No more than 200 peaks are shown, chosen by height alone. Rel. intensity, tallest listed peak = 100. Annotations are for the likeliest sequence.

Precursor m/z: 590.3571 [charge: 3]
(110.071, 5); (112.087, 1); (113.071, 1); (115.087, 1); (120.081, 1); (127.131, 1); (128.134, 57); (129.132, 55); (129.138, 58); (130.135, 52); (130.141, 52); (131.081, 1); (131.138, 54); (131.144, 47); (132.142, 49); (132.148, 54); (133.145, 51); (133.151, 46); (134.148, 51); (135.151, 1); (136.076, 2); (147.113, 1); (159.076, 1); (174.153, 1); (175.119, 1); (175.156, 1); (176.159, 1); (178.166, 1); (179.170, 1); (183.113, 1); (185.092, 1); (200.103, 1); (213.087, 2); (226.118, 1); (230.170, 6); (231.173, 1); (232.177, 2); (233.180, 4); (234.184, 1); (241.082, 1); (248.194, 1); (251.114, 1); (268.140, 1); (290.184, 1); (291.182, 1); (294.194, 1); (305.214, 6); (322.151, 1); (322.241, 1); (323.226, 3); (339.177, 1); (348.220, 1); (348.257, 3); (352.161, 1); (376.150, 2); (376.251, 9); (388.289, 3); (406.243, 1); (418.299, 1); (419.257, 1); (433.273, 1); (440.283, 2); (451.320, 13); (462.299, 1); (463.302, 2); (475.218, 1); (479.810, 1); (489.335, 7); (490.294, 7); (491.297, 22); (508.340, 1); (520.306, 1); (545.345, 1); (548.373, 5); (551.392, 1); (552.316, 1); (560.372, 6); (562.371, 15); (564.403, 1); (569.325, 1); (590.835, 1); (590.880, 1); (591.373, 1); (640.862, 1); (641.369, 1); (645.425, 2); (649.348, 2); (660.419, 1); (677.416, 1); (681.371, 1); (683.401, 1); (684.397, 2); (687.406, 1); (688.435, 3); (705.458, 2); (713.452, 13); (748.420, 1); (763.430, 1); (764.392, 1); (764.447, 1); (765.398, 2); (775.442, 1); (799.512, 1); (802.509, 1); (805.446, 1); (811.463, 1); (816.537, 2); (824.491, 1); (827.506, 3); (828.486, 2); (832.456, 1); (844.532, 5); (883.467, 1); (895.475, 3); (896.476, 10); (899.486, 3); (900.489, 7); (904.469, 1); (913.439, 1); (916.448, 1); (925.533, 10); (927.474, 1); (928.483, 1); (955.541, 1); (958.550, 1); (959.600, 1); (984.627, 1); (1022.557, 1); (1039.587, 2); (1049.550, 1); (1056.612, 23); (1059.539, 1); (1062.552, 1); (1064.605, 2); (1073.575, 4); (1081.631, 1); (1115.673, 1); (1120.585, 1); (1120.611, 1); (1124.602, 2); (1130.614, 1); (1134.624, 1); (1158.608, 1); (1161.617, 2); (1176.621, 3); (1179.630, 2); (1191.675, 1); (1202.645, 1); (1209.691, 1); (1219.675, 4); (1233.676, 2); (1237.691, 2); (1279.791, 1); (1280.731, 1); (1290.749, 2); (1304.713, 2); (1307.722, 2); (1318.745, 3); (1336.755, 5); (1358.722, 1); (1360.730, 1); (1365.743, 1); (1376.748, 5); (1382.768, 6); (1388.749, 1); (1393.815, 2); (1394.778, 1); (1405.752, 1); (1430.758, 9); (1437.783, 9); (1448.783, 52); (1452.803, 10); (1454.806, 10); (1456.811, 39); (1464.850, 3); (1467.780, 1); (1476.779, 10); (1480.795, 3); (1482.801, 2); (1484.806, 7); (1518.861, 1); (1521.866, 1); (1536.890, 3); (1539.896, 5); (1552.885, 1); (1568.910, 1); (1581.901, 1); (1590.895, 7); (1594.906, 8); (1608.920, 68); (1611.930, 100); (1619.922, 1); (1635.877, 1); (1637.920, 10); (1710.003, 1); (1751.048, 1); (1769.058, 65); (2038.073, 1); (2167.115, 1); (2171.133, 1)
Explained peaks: 112.09 -> Imm-R-NH3 | 127.13 -> tag reporter | 128.13 -> tag reporter | 129.13 -> tag reporter | 129.14 -> tag reporter | 130.14 -> tag reporter | 130.14 -> tag reporter | 131.14 -> tag reporter | 131.14 -> tag reporter | 132.14 -> tag reporter | 132.15 -> tag reporter | 133.15 -> tag reporter | 133.15 -> tag reporter | 134.15 -> tag reporter | 135.15 -> tag reporter | 136.08 -> Imm-Y | 305.21 -> intact tag | 348.26 -> a1 | 376.25 -> b1 | 451.32 -> y1 | 489.34 -> b2 | 560.37 -> b3 | 640.86 -> y8²⁺ | 641.37 -> y8²⁺ M+1 | 688.44 -> b4 | 713.45 -> y3 | 816.54 -> a5 | 827.51 -> b5-NH3 | 828.49 -> y4 | 844.53 -> b5 | 925.53 -> y5 | 1039.59 -> b7-NH3 | 1056.61 -> b7 | 1064.61 -> y6-NH3 | 1081.63 -> y6 | 1191.68 -> y7-H2O | 1202.65 -> b8-NH3 | 1209.69 -> y7 | 1219.68 -> b8 | 1280.73 -> y8 | 1290.75 -> a9 | 1318.75 -> b9 | 1393.82 -> y9 | 1769.06 -> parent
Candidate sequences:
1) [+304.2071]-ALAQRPDYVK[+304.2071], 99%
Chemical formula: C68[13C]14H135N17[15N]4O21
Calculated monoisotopic mass: 1768.0492 Da
Error: +0.1 ppm
Matched intensity: 59%
Bond coverage: 9 of 9
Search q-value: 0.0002
Species: Rattus norvegicus
Precursor neutral mass: 1768.049 Da

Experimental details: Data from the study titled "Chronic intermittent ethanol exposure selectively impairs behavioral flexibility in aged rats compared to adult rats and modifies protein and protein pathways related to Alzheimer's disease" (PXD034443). Sample species: Rattus norvegicus. Recorded for this sample: material: hippocampus; time: aged (70 weeks old at start); tmt mix: ethanol gavage and water gavage rats; fraction: 10. Proteins were subjected to digestion with trypsin. Which instrument? Q Exactive HF.